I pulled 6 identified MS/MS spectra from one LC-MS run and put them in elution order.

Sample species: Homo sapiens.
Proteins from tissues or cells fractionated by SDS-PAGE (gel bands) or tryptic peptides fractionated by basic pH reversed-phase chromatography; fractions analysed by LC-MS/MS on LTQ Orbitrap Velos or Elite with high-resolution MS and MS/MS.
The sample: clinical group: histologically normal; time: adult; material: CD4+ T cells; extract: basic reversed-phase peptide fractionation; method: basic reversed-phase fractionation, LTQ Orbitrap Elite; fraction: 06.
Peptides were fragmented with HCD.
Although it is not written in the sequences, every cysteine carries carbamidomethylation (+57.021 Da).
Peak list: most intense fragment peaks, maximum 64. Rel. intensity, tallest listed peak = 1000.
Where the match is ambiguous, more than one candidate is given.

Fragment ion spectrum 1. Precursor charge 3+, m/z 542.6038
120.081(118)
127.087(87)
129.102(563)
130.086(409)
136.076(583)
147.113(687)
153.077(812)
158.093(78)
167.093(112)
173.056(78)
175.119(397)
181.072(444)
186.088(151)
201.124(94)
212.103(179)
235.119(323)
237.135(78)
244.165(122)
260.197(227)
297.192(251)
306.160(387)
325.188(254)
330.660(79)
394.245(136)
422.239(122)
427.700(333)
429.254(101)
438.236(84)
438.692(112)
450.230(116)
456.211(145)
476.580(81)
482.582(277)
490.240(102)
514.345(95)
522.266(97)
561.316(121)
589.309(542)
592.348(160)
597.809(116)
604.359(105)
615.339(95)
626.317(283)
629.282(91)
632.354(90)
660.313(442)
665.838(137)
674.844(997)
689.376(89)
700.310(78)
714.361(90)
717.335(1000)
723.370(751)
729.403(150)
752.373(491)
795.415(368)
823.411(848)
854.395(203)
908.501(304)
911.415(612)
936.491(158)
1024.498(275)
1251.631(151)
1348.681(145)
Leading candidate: [+43.0058]-HPPGGLLGHGPQEMR, very strong
Mods: carbamylation on the N-terminus; Chemical formula: C69H108N24O20S; Calculated monoisotopic mass: 1624.7892 Da; Species: Homo sapiens; Measured neutral mass: 1624.790 Da; Residues whose order the peaks leave open: G5-L6, P11-E13
Fragment annotation: [(717.335, "y6"), (674.844, "y13^2+"), (153.077, "a1"), (723.370, "y14^2+"), (911.415, "y8"), (181.072, "b1"), (660.313, "y5"), (175.119, "y1"), (306.160, "y2"), (427.700, "y7^2+"), (626.317, "y12^2+"), (482.582, "y14^3+"), (1024.498, "y9"), (325.188, "int(PGGL)"), (854.395, "y7"), (212.103, "int(PGG)"), (1251.631, "y12"), (1348.681, "y13"), (456.211, "y8^2+"), (665.838, "y13-H2O^2+"), (422.239, "int(PPGGL)"), (597.809, "y11^2+"), (450.230, "y13^3+"), (714.361, "y14-H2O^2+"), (330.660, "y5^2+"), (158.093, "y1-NH3"), (700.310, "y6-NH3")]

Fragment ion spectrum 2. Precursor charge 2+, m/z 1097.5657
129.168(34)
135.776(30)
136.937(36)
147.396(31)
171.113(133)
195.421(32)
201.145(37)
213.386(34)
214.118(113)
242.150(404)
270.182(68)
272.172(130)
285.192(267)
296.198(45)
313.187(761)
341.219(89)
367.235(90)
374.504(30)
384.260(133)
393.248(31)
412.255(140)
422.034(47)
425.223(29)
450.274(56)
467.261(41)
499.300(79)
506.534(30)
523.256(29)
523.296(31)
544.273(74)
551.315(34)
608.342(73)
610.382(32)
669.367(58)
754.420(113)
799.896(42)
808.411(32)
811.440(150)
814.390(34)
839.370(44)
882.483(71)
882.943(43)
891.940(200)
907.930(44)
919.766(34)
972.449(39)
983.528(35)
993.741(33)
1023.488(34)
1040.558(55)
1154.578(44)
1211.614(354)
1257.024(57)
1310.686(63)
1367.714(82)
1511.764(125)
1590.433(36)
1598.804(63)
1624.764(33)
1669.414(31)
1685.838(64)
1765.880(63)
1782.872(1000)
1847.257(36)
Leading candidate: VAAAVPSSGSGVGGGGTAGPGTGGLPR, very strong
Mods: none; Chemical formula: C91H152N30O33; Calculated monoisotopic mass: 2193.1138 Da; Species: Homo sapiens; Measured neutral mass: 2193.117 Da; Residues whose order the peaks leave open: V1-A2, G9-S10, P20-T22, G23-L25, P26-R27
Fragment annotation: [(1782.872, "y22"), (313.187, "b4"), (242.150, "b3"), (1211.614, "b16"), (285.192, "a4"), (891.940, "y22^2+"), (811.440, "y9"), (412.255, "b5"), (384.260, "a5"), (171.113, "b2"), (272.172, "y2"), (1511.764, "y19"), (754.420, "y8"), (214.118, "int(AAA)"), (1367.714, "y17"), (499.300, "y5"), (882.483, "y10"), (1685.838, "y21"), (1310.686, "y16"), (1598.804, "y20"), (1765.880, "y22-NH3"), (1040.558, "y12"), (1154.578, "b15"), (882.943, "y22-H2O^2+"), (799.896, "y20^2+"), (983.528, "b12")]

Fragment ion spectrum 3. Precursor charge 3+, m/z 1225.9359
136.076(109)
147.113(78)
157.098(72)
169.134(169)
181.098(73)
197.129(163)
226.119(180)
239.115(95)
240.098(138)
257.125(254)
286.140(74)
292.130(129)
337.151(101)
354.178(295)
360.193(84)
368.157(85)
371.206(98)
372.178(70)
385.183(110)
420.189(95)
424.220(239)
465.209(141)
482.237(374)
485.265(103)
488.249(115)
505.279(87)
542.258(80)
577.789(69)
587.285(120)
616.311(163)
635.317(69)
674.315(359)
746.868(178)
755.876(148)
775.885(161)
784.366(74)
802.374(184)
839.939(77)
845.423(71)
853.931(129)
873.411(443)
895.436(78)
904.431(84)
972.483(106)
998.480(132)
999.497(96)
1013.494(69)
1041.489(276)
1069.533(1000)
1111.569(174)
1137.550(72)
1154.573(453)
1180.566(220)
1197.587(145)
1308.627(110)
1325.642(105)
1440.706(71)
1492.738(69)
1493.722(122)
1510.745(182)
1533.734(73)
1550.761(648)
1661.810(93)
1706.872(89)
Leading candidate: [+43.0058]-LEQQQPHHIPTSAPVYQQPQQQPVAQSYGGYK, very strong
Mods: carbamylation on the N-terminus; Chemical formula: C163H243N47O51; Calculated monoisotopic mass: 3674.7866 Da; Species: Homo sapiens; Measured neutral mass: 3674.786 Da; Residues whose order the peaks leave open: Q5-H7, P10-A13, P14-V15, Y16-Q17, P19-Q20, G29-Y31
Fragment annotation: [(1069.533, "y10"), (1550.761, "y14"), (1154.573, "b9"), (873.411, "y8"), (482.237, "int(QQQP)"), (674.315, "y6"), (354.178, "int(QQP)"), (1041.489, "b8"), (257.125, "int(QQ)"), (424.220, "y4"), (1180.566, "y11-NH3"), (802.374, "y7"), (1510.745, "b13"), (226.119, "int(QP)"), (746.868, "b13-H2O^2+"), (169.134, "int(PV-CO)"), (616.311, "int(PVYQQ)"), (197.129, "int(PV)"), (775.885, "y14^2+"), (755.876, "b13^2+"), (1197.587, "y11"), (853.931, "b15^2+"), (292.130, "int(YQ)"), (1493.722, "b13-NH3"), (587.285, "y5"), (488.249, "int(PVYQ)"), (385.183, "int(QQQ)"), (1308.627, "y12-NH3"), (136.076, "Imm-Y"), (972.483, "y9"), (1325.642, "y12"), (485.265, "int(PHHI)"), (999.497, "b17^2+"), (420.189, "int(YQQ)"), (1661.810, "y15-NH3"), (1706.872, "b15"), (360.193, "int(PVY)"), (904.431, "b7"), (542.258, "b4"), (147.113, "y1"), (895.436, "y16-NH3^2+"), (784.366, "y7-H2O"), (286.140, "b2"), (1533.734, "y14-NH3"), (157.098, "b1"), (1137.550, "b9-NH3"), (845.423, "b15-NH3^2+"), (372.178, "int(PHH)"), (1492.738, "b13-H2O"), (1013.494, "a8"), (577.789, "b9^2+")]

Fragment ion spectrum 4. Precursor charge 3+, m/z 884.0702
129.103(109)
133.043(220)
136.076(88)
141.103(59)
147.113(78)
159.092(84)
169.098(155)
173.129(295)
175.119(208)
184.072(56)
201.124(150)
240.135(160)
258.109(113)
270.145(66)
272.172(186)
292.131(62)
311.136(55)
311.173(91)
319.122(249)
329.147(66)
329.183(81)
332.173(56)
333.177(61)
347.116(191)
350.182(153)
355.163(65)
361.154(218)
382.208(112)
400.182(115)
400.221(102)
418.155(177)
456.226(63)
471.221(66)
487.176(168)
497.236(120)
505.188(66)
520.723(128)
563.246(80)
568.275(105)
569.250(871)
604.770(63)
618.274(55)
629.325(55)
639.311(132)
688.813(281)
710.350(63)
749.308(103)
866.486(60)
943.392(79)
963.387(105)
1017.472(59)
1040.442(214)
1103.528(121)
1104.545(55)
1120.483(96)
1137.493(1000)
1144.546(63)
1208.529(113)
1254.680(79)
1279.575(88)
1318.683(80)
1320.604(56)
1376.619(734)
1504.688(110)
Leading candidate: SICWASVAAAEGAPAAPPGHGESEGDR, very strong
Mods: only the fixed ones; Chemical formula: C111H168N34O40S; Calculated monoisotopic mass: 2649.1878 Da; Species: Homo sapiens; Measured neutral mass: 2649.189 Da; Residues whose order the peaks leave open: S1-I2, W4-A5, S6-A10, G12-A13, G19-H20, G21-E22, S23-D26
Fragment annotation: [(1137.493, "y11"), (569.250, "y11^2+"), (1376.619, "y14"), (173.129, "a2"), (688.813, "y14^2+"), (319.122, "int(CW-CO)"), (133.043, "Imm-C(cam)"), (361.154, "b3"), (1040.442, "y10"), (175.119, "y1"), (347.116, "int(CW)"), (418.155, "int(CWA)"), (240.135, "int(APA)"), (169.098, "int(AP)"), (201.124, "b2"), (520.723, "y10^2+"), (258.109, "int(AEG)"), (1208.529, "y12"), (1504.688, "y16"), (749.308, "y7"), (311.173, "int(APAA)"), (1279.575, "y13"), (159.092, "Imm-W"), (329.183, "int(ASVA)"), (563.246, "y5"), (943.392, "y9"), (329.147, "int(AAEG)"), (505.188, "int(CWAS)"), (355.163, "int(EGAP)"), (604.770, "y12^2+"), (141.103, "int(AP-CO)"), (1017.472, "b10"), (618.274, "b5")]

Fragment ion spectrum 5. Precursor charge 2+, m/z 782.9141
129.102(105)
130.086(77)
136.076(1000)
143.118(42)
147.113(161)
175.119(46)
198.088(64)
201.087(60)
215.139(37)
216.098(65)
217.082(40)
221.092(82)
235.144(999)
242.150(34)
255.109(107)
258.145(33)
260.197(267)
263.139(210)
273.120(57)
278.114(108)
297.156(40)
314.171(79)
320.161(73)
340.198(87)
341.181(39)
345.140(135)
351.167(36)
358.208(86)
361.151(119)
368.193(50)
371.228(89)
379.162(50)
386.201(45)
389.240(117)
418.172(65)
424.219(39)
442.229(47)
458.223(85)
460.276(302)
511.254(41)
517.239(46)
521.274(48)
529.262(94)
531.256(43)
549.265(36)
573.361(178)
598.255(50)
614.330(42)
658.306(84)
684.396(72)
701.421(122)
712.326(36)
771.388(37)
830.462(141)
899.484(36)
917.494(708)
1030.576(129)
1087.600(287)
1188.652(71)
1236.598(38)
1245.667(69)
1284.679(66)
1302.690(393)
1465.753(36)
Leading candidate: VYGGTGISEQIAELK, very strong
Mods: none; Chemical formula: C69H113N17O24; Calculated monoisotopic mass: 1563.8144 Da; Species: Homo sapiens; Measured neutral mass: 1563.814 Da; Residues whose order the peaks leave open: none
Fragment annotation: [(136.076, "Imm-Y"), (235.144, "a2"), (917.494, "y8"), (1302.690, "y13"), (460.276, "y4"), (1087.600, "y10"), (260.197, "y2"), (263.139, "b2"), (573.361, "y5"), (147.113, "y1"), (830.462, "y7"), (345.140, "int(SEQ)"), (1030.576, "y9"), (701.421, "y6"), (389.240, "y3"), (278.114, "int(YGG)"), (129.102, "y1-H2O"), (371.228, "y3-H2O"), (458.223, "int(ISEQ)"), (221.092, "int(YG)"), (314.171, "int(IAE)"), (130.086, "y1-NH3"), (320.161, "b3"), (684.396, "y6-NH3"), (1188.652, "y11"), (1245.667, "y12"), (1284.679, "y13-H2O"), (216.098, "int(GGT)"), (198.088, "int(GGT-H2O)"), (201.087, "int(AE)"), (273.120, "int(GGTG)"), (379.162, "int(YGGT)"), (442.229, "int(EQIA)"), (517.239, "b6-H2O"), (614.330, "y12-H2O^2+"), (217.082, "int(SE)"), (1465.753, "y14"), (899.484, "y8-H2O"), (242.150, "int(QI)"), (258.145, "int(GIS)")]

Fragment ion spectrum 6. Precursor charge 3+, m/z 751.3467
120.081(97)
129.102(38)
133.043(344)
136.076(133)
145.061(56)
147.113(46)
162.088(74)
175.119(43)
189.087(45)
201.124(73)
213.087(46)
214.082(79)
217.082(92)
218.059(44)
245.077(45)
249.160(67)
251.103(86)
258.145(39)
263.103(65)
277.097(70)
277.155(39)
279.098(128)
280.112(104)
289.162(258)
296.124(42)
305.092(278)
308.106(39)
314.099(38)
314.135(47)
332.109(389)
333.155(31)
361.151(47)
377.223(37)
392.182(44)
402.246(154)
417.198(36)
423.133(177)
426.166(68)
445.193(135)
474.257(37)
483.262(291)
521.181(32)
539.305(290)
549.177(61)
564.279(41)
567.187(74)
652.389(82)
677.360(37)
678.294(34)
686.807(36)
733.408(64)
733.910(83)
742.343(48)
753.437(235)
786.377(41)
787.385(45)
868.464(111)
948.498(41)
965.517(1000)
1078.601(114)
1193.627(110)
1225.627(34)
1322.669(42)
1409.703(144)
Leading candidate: SGCFDYLSEDLPDTIHIGGR, very strong
Mods: only the fixed ones; Chemical formula: C97H146N26O34S; Calculated monoisotopic mass: 2251.0215 Da; Species: Homo sapiens; Measured neutral mass: 2251.018 Da; Residues whose order the peaks leave open: S1-G2, F4-D5, Y6-L7
Fragment annotation: [(965.517, "y9"), (332.109, "int(SED)"), (133.043, "Imm-C(cam)"), (483.262, "y9^2+"), (539.305, "y5"), (305.092, "b3"), (289.162, "y3"), (753.437, "y7"), (423.133, "int(CFD)"), (402.246, "y4"), (1409.703, "y13"), (445.193, "int(LSED)"), (136.076, "Imm-Y"), (279.098, "int(DY)"), (1078.601, "y10"), (868.464, "y8"), (1193.627, "y11"), (280.112, "int(CF-CO)"), (120.081, "Imm-F"), (217.082, "int(SE)"), (251.103, "int(DY-CO)"), (652.389, "y6"), (567.187, "b5"), (201.124, "int(LS)"), (277.097, "a3"), (426.166, "int(FDY)"), (249.160, "int(YL-CO)"), (263.103, "int(FD)"), (549.177, "b5-H2O"), (145.061, "b2"), (314.135, "int(PDT)"), (213.087, "int(PD)"), (189.087, "int(SE-CO)"), (245.077, "int(ED)"), (218.059, "int(GC)"), (392.182, "int(DYL)"), (175.119, "y1"), (1322.669, "y12"), (296.124, "int(PDT-H2O)"), (948.498, "y9-NH3"), (564.279, "int(PDTIH)"), (308.106, "int(CF)"), (277.155, "int(YL)"), (314.099, "int(SED-H2O)"), (474.257, "y9-H2O^2+"), (677.360, "int(PDTIHI)"), (377.223, "y7^2+")]